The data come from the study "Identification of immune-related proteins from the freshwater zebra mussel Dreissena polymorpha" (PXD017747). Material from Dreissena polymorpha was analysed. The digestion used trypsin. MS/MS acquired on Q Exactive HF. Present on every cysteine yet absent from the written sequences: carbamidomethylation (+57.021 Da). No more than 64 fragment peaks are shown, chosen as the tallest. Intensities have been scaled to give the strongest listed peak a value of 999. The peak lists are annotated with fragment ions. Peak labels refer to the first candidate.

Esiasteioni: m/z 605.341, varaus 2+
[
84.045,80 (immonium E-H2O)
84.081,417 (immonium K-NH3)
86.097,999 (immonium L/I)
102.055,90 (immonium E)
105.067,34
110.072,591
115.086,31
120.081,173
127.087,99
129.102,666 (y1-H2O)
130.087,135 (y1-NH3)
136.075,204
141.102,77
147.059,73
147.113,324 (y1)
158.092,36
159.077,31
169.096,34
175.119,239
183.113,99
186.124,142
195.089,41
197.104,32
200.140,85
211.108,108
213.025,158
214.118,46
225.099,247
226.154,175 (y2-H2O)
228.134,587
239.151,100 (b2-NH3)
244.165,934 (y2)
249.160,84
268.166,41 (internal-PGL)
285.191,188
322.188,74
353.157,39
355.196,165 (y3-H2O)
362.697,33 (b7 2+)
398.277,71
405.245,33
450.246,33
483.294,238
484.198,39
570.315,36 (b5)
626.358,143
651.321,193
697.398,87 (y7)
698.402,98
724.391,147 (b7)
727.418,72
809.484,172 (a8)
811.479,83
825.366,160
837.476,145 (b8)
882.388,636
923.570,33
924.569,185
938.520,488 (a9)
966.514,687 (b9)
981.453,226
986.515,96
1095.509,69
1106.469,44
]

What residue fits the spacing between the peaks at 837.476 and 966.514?
Difference 129.038, in line with glutamate (E) (residue mass 129.043).

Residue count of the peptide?
It has 11 residues.

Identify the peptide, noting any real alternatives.
VRAWGPGLEPK
Chance of being right: 0.99
Further peaks fit a co-eluting peptide: SHAGMPFPPAAK (2+), giving 225.099 is b2 | 353.157 is b4 | 483.294 is y5 | 484.198 is b5 | 727.418 is y7 | 825.366 is b8 | 986.515 is y10